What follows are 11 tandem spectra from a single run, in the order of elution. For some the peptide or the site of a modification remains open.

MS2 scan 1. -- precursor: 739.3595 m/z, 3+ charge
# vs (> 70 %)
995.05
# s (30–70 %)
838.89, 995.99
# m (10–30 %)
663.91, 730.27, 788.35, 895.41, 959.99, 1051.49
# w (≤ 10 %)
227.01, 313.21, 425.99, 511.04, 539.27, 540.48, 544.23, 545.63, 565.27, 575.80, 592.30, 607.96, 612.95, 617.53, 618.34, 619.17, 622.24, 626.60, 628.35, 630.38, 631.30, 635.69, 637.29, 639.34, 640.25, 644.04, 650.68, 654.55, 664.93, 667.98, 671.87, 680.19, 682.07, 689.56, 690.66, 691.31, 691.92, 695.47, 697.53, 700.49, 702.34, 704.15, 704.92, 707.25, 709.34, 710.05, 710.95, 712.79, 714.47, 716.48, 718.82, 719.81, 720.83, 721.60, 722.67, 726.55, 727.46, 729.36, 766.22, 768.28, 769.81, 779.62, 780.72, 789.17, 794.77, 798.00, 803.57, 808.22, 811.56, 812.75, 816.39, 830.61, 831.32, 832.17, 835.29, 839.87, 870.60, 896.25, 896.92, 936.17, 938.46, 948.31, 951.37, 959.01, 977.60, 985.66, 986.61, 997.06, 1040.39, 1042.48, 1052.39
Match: ILAQITGTEHLTESEN(deam)DNTK at M+1
Confidence in the match: medium, 75%
Other candidates: ILAQ(deam)ITGTEHLTESEN(deam)DNTK - very low, 10%
Neutral mass: 2215.057 Da (M+1 peak)
Annotated peaks (first sequence):
y5	592.30
y6	721.60
y14(2+)	788.35
y15(2+)	838.89
y16(2+)	895.41
y18(2+)	995.05
y18(3+)	663.91
y19(2+)	1051.49
b7	697.53
y6-NH3 or b13(2+)	704.15
y6 iso1	722.67

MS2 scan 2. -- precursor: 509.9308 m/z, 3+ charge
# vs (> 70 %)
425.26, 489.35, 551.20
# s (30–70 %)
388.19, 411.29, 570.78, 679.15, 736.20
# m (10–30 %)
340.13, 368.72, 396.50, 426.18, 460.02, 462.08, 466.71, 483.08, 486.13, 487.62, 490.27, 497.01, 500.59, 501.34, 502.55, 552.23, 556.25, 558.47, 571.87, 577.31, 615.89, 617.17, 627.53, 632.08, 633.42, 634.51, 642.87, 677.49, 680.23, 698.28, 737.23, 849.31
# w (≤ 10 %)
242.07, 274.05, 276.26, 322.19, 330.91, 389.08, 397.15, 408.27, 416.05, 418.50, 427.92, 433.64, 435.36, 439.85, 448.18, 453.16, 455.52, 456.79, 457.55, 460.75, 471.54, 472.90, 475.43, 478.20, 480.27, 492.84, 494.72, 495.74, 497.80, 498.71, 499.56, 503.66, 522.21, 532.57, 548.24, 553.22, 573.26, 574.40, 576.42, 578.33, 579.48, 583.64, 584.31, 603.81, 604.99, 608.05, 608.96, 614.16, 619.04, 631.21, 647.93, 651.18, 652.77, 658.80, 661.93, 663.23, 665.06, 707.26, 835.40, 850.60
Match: RESIFCIQYNVR
Confidence in the match: high, 99%
Mods: none
Error: +2.7 ppm
Neutral mass: 1526.771 Da
Order not fixed by the main ion series: R1-I4, V11-R12
Annotated peaks:
y2	274.05
y3	388.19
y4	551.20
y5	679.15
y7(2+)	448.18
b4	486.13
b5	633.42
b6	736.20
b6(2+)	368.72
b7	849.31
b7(2+)	425.26
b8(2+)	489.35
b9(2+)	570.78
b11(2+) or y11-H2O(2+)	677.49
y3 iso1	389.08
y4 iso1	552.23
y5 iso1	680.23
b6 iso1	737.23

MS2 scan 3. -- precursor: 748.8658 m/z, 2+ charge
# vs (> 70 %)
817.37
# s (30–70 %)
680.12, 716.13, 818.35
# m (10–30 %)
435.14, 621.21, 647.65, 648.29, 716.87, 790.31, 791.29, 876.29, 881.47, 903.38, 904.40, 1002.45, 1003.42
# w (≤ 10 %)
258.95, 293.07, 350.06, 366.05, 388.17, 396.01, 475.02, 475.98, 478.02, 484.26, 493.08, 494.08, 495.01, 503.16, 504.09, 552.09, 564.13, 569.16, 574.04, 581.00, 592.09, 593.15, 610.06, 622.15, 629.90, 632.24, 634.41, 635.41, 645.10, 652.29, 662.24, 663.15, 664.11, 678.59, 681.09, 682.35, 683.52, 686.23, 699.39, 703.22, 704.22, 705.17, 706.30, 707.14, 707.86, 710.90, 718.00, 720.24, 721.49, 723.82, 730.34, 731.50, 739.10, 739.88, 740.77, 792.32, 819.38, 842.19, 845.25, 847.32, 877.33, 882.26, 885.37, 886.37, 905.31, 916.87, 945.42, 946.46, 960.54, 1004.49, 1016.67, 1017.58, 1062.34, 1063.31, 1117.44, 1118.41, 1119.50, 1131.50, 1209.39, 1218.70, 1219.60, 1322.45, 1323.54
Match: VCYEGQPVGEFIR
Confidence in the match: high, 99%
Mods: none
Error: +2.7 ppm
Neutral mass: 1495.717 Da
Order not fixed by the main ion series: V1-C2
Annotated peaks:
y3	435.14
y4	564.13
y5	621.21
y6	720.24
y7	817.37
y8	945.42
y9	1002.45
y10	1131.50
y11(2+)	647.65
b3	366.05
b4	495.01
b5	552.09
b6	680.12
b8	876.29
b10	1062.34
b11	1209.39
b12	1322.45
b6-H2O	662.24
b6-NH3	663.15
y5 iso1	622.15
b6-NH3 iso1	664.11
b6 iso1	681.09
y7 iso1	818.35
b8 iso1	877.33
y8 iso1	946.46
y9 iso1	1003.42
b10 iso1	1063.31
b12 iso1	1323.54

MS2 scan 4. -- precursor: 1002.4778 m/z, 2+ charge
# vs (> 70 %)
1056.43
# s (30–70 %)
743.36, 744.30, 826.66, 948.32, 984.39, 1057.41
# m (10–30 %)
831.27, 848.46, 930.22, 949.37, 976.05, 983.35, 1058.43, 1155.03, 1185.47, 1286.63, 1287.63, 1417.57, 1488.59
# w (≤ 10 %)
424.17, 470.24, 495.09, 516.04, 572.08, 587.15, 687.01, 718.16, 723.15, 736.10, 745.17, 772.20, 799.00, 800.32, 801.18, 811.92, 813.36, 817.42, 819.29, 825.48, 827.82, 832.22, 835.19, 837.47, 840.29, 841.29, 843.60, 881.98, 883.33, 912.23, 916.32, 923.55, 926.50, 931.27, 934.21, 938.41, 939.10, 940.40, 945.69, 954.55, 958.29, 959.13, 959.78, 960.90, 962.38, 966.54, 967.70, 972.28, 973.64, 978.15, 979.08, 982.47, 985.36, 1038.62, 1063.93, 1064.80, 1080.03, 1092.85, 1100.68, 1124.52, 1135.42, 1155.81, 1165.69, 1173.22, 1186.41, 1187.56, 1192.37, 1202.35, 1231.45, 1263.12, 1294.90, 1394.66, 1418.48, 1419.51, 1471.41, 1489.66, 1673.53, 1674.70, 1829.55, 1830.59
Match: no peptide assigned
Neutral mass: 2002.941 Da

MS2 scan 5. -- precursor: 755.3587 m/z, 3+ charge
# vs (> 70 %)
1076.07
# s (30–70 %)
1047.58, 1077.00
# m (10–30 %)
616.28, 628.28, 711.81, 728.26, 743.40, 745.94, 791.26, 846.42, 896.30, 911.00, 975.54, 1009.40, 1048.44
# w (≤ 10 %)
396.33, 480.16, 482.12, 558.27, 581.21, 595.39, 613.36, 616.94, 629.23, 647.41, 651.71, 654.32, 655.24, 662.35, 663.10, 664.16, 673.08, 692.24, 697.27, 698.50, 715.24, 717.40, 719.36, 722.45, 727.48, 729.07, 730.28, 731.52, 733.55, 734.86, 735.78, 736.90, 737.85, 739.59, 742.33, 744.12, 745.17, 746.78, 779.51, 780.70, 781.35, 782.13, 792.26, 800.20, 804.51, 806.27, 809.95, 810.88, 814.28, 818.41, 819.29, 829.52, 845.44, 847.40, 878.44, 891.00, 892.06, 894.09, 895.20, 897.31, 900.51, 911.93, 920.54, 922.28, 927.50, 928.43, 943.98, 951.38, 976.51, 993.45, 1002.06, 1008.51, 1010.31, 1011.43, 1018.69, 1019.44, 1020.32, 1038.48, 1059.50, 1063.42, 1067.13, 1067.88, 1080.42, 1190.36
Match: IGGSEEMAWLQICEPTEKDK
Confidence in the match: high, 98%
Mods: none
Error: +1.9 ppm
Neutral mass: 2263.054 Da
Order not fixed by the main ion series: G3-S4, E6-M7, A8-E14, P15-K20
Annotated peaks:
y6	717.40
y13(2+)	780.70
y15(2+)	911.00
y16(2+)	975.54
y18(2+)	1047.58
y19(2+)	1076.07
y7 or y14(2+)	846.42

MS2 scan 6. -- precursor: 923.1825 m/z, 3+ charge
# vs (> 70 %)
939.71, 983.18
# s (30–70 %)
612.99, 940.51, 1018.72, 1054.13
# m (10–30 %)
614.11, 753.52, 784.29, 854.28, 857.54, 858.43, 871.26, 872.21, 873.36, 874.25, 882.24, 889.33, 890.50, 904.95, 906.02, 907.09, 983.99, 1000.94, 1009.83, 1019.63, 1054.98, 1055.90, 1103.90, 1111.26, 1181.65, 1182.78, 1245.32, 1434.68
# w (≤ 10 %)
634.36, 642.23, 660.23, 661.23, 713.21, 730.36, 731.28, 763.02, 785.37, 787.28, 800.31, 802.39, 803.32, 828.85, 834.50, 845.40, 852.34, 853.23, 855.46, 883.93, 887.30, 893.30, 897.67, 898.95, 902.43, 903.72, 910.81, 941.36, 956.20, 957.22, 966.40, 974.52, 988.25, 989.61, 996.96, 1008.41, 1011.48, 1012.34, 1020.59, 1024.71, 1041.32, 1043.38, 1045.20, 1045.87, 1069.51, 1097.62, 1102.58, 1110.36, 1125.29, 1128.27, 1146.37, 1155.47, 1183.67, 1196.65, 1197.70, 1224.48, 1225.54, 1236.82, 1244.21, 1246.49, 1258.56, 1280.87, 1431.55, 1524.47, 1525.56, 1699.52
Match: TMATAALAASPAPVSNLQVQVLTSLRR at M+1
Confidence in the match: fairly high, 90%
Mods: none
Neutral mass: 2766.526 Da (M+1 peak)
Order not fixed by the main ion series: T1-A5, A6-L7, P11-R27
Annotated peaks:
y17(2+)	939.71
y18(2+)	983.18
y19(2+)	1018.72
y20(2+)	1054.13
y22(2+)	1146.37
b7	660.23
b8	731.28
b9	802.39
y16-H2O(2+)	882.24
b7-H2O	642.23
b17(2+) or b9-H2O	784.29
y23(2+) or y10-H2O	1181.65

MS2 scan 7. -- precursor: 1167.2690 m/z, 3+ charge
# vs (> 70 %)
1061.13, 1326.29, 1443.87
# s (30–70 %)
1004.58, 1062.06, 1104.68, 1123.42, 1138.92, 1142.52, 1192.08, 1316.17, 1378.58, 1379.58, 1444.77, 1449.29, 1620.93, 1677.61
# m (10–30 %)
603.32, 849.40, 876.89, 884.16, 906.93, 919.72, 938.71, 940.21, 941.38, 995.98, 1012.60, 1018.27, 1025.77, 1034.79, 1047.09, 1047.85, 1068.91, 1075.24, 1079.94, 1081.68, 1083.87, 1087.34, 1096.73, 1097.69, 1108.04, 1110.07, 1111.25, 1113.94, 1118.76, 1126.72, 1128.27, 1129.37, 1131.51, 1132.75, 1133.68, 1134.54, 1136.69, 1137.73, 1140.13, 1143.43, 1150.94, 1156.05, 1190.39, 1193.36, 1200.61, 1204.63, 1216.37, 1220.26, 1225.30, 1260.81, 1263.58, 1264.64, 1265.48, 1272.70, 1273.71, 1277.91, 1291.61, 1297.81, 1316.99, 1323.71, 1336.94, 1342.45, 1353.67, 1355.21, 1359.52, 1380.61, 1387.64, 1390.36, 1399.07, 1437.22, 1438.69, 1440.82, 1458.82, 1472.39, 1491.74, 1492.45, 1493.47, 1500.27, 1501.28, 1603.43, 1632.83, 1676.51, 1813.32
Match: SFQHLLQTLNRPDSELQLSTGNGLFVNNDLK at M+1
Confidence in the match: very low, 35%
Other candidates: SFQ(deam)HLLQTLNRPDSELQLSTGNGLFVNNDLK - very low, 15%; SFQHLLQTLNRPDSELQLSTGN(deam)GLFVNNDLK - very low, 10%; SFQHLLQTLN(deam)RPDSELQLSTGNGLFVNNDLK - very low, 10%
Neutral mass: 3498.785 Da (M+1 peak)
Annotated peaks (first sequence):
y5	603.32
y7	849.40
y10	1133.68
y11	1190.39
y12	1291.61
y13	1378.58
y14	1491.74
y22(2+)	1216.37
y23(2+)	1272.70
y26(2+)	1443.87
y27(2+)	1500.27
y29(2+)	1632.83
b17(2+)	1004.58
b18(2+)	1061.13
b19(2+)	1104.68
b25(2+)	1399.07
b15(2+) or b24(3+)	884.16
y13 iso1	1379.58

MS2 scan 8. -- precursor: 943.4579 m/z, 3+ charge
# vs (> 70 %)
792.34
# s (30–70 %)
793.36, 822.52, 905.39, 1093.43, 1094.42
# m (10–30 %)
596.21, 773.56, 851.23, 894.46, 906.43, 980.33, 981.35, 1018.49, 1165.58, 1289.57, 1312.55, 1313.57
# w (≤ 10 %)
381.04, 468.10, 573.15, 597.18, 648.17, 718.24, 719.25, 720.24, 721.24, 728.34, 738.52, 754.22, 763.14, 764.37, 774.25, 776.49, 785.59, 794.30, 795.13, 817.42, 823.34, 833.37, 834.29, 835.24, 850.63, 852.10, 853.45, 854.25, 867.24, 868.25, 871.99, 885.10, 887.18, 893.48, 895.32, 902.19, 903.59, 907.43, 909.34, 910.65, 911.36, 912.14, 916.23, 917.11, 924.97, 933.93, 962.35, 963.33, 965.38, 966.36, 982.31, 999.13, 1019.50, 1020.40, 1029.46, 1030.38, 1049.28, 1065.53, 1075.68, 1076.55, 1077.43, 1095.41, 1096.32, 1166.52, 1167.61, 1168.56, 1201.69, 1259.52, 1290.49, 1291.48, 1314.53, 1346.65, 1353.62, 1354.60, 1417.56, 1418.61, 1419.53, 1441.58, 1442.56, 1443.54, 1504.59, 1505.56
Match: no peptide assigned
Neutral mass: 2827.352 Da

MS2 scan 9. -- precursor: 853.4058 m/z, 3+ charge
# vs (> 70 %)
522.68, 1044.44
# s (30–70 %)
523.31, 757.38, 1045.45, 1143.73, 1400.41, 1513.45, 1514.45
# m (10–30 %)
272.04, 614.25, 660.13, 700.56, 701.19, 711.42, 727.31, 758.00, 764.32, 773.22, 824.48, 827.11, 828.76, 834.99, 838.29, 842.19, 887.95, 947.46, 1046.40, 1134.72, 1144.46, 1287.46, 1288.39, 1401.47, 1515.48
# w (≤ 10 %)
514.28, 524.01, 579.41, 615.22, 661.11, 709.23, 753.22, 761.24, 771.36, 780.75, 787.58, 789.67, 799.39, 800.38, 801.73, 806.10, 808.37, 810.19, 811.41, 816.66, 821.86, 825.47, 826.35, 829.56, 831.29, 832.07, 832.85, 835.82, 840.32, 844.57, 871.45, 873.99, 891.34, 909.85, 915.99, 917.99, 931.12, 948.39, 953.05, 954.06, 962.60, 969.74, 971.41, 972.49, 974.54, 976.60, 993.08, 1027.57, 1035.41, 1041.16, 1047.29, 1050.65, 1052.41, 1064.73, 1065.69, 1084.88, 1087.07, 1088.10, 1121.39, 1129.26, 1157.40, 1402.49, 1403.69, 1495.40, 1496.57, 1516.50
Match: AGAGEVN(deam)GDVGDEDLLPGYLNDIPR at M+1
Confidence in the match: fairly high, 90%
Mods: deamidation on N7
Neutral mass: 2557.196 Da (M+1 peak)
Order not fixed by the main ion series: A1-V10, G11-D12, E13-D14, G18-Y19, N21-I23, P24-R25
Annotated peaks:
y2	272.04
y5	614.25
y6	727.31
y8	947.46
y9	1044.44
y10	1157.40
y10(2+)	579.41
y13(2+)	758.00
b10	871.45
b14	1287.46
b15	1400.41
b15(2+)	701.19
b16	1513.45
b16(2+)	757.38
b19(2+)	915.99
b20(2+)	972.49
b23(2+)	1143.73
y6-H2O	709.23
b12(2+) or y9(2+)	522.68
y8 iso1	948.39
y9 iso1	1045.45
b14 iso1	1288.39
b15 iso1	1401.47
b16 iso1	1514.45

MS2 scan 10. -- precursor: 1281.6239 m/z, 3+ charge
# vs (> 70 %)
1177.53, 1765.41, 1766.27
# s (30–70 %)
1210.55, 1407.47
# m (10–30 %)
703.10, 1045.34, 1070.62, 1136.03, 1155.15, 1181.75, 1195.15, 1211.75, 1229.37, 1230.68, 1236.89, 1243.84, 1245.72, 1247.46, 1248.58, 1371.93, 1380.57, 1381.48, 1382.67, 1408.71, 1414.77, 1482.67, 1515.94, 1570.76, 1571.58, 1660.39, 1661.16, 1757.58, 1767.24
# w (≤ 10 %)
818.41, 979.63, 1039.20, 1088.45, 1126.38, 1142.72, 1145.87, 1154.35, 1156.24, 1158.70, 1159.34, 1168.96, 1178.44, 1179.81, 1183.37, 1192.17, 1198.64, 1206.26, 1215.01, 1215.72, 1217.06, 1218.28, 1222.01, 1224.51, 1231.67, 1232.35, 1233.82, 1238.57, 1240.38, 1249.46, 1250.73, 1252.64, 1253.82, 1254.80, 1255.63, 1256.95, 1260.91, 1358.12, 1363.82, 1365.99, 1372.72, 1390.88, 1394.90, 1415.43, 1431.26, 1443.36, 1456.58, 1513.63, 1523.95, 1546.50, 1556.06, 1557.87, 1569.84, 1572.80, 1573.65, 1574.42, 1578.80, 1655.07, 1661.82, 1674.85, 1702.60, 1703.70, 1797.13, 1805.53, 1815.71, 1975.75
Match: no reliable match
Neutral mass: 3841.850 Da

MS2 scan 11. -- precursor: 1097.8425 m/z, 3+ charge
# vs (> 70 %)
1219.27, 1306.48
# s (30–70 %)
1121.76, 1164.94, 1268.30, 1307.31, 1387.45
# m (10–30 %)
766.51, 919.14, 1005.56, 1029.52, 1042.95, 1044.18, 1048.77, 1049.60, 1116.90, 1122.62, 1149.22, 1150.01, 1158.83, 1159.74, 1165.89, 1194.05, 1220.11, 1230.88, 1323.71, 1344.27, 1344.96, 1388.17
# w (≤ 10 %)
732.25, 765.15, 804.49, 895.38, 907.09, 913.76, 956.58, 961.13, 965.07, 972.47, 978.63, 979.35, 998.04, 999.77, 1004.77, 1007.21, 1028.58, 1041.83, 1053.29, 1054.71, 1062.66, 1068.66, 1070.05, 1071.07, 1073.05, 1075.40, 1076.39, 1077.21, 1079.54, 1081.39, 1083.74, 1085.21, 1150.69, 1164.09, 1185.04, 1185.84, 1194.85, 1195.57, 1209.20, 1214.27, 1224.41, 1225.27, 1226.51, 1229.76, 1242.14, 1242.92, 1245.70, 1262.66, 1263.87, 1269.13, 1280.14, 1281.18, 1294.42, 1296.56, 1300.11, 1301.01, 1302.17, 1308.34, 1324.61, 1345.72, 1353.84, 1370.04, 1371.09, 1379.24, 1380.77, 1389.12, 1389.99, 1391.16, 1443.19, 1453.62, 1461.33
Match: LLSAMESTASLENMPAAFSLFEHYDDSSAR at M+1
Confidence in the match: fairly high, 90%
Mods: none
Neutral mass: 3290.506 Da (M+1 peak)
Order not fixed by the main ion series: L1-M5, S10-E12, N13-M14, P15-L20, E22-R30
Annotated peaks:
y9	1079.54
y10	1226.51
y16(2+)	907.09
y18(2+)	1029.52
y21(2+)	1194.05
y22(2+)	1229.76
y23(2+)	1280.14
y24(2+)	1323.71
y25(2+)	1388.17

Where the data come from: The enzyme used for digestion was trypsin. The peptide ions were fragmented by CID. MS2 resolution: low (0.5 m/z tolerance).